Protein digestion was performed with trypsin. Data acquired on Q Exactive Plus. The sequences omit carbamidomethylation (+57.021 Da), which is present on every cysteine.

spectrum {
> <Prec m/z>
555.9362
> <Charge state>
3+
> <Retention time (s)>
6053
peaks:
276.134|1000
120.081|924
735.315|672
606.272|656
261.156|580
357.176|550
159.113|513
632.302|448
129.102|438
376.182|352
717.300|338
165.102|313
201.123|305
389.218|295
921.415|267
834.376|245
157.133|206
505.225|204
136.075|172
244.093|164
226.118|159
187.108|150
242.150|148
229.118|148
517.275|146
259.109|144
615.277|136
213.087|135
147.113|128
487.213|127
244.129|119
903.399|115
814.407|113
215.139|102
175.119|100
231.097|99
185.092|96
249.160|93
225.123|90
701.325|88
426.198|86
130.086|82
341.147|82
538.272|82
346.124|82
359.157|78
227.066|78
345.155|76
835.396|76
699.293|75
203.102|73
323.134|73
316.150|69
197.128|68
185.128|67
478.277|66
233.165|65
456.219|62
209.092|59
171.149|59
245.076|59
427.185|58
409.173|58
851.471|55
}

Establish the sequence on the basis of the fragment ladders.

With m/z 555.9362 and charge 3+, the precursor has a neutral mass of 1664.787 Da.

Take water plus a proton (19.018) as the start and read the y series from the C-terminus:
y1 147.113: +128.095 = K
y2 261.156: +114.043 = N
y3 376.182: +115.026 = D
y4 505.225: +129.043 = E
y5 606.272: +101.047 = T
y6 735.315: +129.043 = E
y7 834.376: +99.061 = V
y8 921.415: +87.039 = S
Spacing between the final y ion and MH+: 744.38 = a gap of unknown composition

Stepping through the b ions from the N-terminus, beginning from a proton (1.007):
b2 276.134: +275.127 = tentatively F + Q, or K + M(+15.99), order unknown
b3 389.218: +113.084 = L/I
b4 517.275: +128.057 = Q
b5 632.302: +115.027 = D

b 632.302 plus y 921.415 differs from the neutral mass plus two protons by 113.08 = L/I

Result: <gap 275.127>LQDLSVETEDNK, incomplete where a mass is shown. L is written for L/I.

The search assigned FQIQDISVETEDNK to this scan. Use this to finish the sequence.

- FQ: calculated 275.127, observed 275.127
Total: 1664.789 Da calculated, 1664.787 Da from the precursor.

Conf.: 99%
Fragment ions:
y1	147.113
y2	261.156
y3	376.182
y4	505.225
y5	606.272
y6	735.315
y7	834.376
y8	921.415
b2	276.134
b3	389.218
b4	517.275
b5	632.302
y1-H2O	129.102
y1-NH3	130.086
y2-NH3	244.129
y3-NH3	359.157
y4-H2O	487.213
y6-H2O	717.300
y8-H2O	903.399
b2-NH3	259.109
b5-NH3	615.277
b7-H2O	814.407
int SV-CO	159.113
int SV	187.108
int IS	201.123
int ET-CO	203.102
int ET-H2O	213.087
int ED-H2O	227.066
int DI	229.118
int ET	231.097
int QI	242.150
int QD	244.093
int ED	245.076
int DIS	316.150
int TED	346.124
int IQD	357.176
imm. F	120.081